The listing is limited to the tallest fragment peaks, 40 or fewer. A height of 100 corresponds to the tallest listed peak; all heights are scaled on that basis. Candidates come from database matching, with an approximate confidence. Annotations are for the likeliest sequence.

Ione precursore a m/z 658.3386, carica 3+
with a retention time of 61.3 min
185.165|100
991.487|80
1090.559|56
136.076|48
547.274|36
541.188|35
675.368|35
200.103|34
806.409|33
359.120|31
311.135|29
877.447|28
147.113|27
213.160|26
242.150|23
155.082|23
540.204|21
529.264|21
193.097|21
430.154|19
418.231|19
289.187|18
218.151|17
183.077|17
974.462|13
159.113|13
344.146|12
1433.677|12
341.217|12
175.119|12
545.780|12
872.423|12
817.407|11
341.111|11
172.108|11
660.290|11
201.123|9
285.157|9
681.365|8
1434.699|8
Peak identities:
- 147.113: y1+
- 218.151: y2+
- 289.187: y3+
- 418.231: y4+
- 547.274: y5+
- 675.368: y6+
- 806.409: y7+
- 877.447: y8+
- 991.487: y9+
- 1090.559: y10+
- 545.780: y10++
- 213.160: b2+
- 341.217: b3+
- 201.123: y2-NH3+
- 529.264: y5-H2O+
- 974.462: y9-NH3+
- 872.423: y16-NH3++
- 185.165: a2+
- 172.108: internal-QA-CO
- 200.103: internal-QA
- 242.150: internal-LQ
- 285.157: internal-VNA
- 344.146: internal-DDI
- 359.120: internal-QDD
- 430.154: internal-AQDD
Best match: VLQAQDDIVNAMKEEAAK, probability 0.99
Elemental formula: C83H141N23O30S | Precursor error: +0.2 ppm | Explained intensity: 71% | Backbone bonds with an ion: 12 of 17 | Stretches of unproven order: V1-L2, A4-I8

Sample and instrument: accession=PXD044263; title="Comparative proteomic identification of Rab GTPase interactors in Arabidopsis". The sample was taken from Arabidopsis thaliana. Experimental condition: strain: Col-0; material: roots; treatment: naphthyl acetic acid; dose: 5 µM; time: 3 days after treatment (17 days growth); medium: 0.3x Murashige and Skoog, 1% sucrose, liquid; extract: anti-GFP co-immunoprecipitation of crosslinked microsomes. Digestion of the proteins employed trypsin. Instrument of acquisition: Q Exactive.